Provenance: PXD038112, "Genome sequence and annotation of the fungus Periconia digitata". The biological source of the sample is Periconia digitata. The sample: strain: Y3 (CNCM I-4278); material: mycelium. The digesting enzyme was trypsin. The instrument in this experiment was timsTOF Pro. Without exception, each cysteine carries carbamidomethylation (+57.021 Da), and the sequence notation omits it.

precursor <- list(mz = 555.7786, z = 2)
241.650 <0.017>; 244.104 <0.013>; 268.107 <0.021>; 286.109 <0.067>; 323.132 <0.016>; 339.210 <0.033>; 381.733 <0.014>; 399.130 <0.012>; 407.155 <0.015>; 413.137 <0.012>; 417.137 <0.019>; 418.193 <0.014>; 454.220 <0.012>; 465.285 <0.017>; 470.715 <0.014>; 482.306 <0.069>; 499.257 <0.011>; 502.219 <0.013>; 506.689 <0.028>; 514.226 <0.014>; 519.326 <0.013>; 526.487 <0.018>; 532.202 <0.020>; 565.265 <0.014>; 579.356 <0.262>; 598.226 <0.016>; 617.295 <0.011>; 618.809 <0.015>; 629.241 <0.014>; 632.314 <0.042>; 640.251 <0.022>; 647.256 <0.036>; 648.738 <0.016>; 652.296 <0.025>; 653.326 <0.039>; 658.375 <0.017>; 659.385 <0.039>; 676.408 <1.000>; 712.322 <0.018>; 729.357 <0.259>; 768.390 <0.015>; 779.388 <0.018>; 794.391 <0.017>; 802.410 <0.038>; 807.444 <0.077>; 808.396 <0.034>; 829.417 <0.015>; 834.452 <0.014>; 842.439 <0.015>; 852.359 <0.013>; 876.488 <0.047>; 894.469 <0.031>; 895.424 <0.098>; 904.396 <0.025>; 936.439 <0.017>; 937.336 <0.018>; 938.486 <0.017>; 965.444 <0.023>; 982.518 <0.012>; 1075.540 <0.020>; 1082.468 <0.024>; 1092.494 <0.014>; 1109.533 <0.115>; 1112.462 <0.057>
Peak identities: 417.137 (b4-H2O); 482.306 (y4); 532.202 (b5); 579.356 (y5); 659.385 (y6-NH3); 676.408 (y6); 807.444 (y7); 894.469 (y8); 936.439 (b9)
Rank 1: ESSMPPPPIR 0.99
Modified residues: none
Precursor error: -10.2 ppm
Share of listed intensity explained: 49%
Backbone bonds with an ion: 6 of 9
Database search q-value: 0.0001
Protein match: Mucin-7 (PDIGIT_LOCUS8812, A0A9W4UIQ4)
Residues: 128-137
Species: Periconia digitata
Observed mass: 1109.543 Da